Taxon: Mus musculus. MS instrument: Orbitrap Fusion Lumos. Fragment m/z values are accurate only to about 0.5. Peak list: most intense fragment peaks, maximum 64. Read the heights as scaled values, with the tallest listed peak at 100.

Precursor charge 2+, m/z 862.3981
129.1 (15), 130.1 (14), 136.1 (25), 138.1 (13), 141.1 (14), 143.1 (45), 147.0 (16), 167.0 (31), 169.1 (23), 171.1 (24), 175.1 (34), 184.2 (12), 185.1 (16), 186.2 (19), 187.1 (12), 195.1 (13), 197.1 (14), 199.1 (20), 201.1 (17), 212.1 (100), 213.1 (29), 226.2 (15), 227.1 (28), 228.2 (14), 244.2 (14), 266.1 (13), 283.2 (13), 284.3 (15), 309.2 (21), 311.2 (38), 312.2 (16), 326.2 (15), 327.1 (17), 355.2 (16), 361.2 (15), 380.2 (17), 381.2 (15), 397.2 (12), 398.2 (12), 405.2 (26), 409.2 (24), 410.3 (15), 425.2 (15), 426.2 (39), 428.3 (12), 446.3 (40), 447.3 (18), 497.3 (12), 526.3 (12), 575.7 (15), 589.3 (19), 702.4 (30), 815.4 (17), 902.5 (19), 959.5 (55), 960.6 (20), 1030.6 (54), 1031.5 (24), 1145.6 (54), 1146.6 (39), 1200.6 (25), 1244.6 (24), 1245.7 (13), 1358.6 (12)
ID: AVPNVDAGSIIS[Phospho]DTER
Reliability: 90%
Competing matches: AVPNVDAGSIISDT[Phospho]ER (prob. 5%)
Same sequence; the site is what is uncertain.
Theoretical neutral mass: 1722.7826 Da
Bond coverage: 3 of 15
Protein match: Neurobeachin (Nbea, Q9EPN1)
Stretches of unproven order: A1-V2, P3-D13, T14-E15
Annotated peaks (first sequence): a2 = 143.1, b2 = 171.1, y1 = 175.1, y3 = 405.2, y5-H3PO4 = 589.3, y6-H3PO4 = 702.4, y7-H3PO4 = 815.4, y8-H3PO4 = 902.5, y9-H3PO4 = 959.5, y9-H3PO4 13C = 960.6, y10-H3PO4 = 1030.6, y10-H3PO4 13C = 1031.5, y11-H3PO4 = 1145.6, y11-H3PO4 13C = 1146.6, y12-H3PO4 = 1244.6, y12-H3PO4 13C = 1245.7, y13-H3PO4 = 1358.6